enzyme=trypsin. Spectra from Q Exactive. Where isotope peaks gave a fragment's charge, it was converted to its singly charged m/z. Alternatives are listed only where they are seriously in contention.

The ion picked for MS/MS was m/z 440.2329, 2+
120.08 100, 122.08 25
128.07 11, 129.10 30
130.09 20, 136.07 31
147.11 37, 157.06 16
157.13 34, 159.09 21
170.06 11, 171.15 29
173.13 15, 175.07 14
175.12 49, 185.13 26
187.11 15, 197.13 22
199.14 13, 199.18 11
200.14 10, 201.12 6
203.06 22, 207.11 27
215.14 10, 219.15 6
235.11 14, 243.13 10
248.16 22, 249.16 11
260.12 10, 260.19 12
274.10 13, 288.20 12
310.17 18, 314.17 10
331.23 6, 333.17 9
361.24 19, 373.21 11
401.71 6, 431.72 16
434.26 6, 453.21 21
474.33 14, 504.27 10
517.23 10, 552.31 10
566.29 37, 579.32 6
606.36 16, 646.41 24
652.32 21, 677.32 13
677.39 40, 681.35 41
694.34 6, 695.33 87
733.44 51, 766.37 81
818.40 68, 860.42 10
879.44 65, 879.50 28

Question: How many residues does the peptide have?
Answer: Number of residues: 8.

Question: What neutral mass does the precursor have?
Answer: M = (m/z − 1.00728) × 2 = 878.451 Da.

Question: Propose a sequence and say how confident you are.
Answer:
1) SDAFQALK [fairly high]

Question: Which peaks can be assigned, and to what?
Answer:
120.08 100 imm F, 122.08 25 unknown
128.07 11 unknown, 129.10 30 y1-H2O
130.09 20 y1-NH3, 136.07 31 unknown
147.11 37 y1, 157.06 16 unknown
157.13 34 unknown, 159.09 21 unknown
170.06 11 unknown, 171.15 29 unknown
173.13 15 unknown, 175.07 14 a2
175.12 49 unknown, 185.13 26 unknown
187.11 15 unknown, 197.13 22 unknown
199.14 13 unknown, 199.18 11 unknown
200.14 10 unknown, 201.12 6 unknown
203.06 22 b2, 207.11 27 unknown
215.14 10 unknown, 219.15 6 unknown
235.11 14 unknown, 243.13 10 unknown
248.16 22 unknown, 249.16 11 unknown
260.12 10 unknown, 260.19 12 y2
274.10 13 b3, 288.20 12 unknown
310.17 18 unknown, 314.17 10 unknown
331.23 6 y3, 333.17 9 unknown
361.24 19 unknown, 373.21 11 unknown
401.71 6 unknown, 431.72 16 unknown
434.26 6 unknown, 453.21 21 unknown
474.33 14 unknown, 504.27 10 unknown
517.23 10 unknown, 552.31 10 unknown
566.29 37 unknown, 579.32 6 unknown
606.36 16 y5, 646.41 24 unknown
652.32 21 unknown, 677.32 13 unknown
677.39 40 y6, 681.35 41 unknown
694.34 6 unknown, 695.33 87 unknown
733.44 51 unknown, 766.37 81 unknown
818.40 68 unknown, 860.42 10 unknown
879.44 65 prec, 879.50 28 unknown
Apparently also in the isolation window: LAELYDR [z=2] - y1 175.12, b2 185.13, b3 314.17, y3 453.21, y4 566.29, y5 695.33, y6 766.37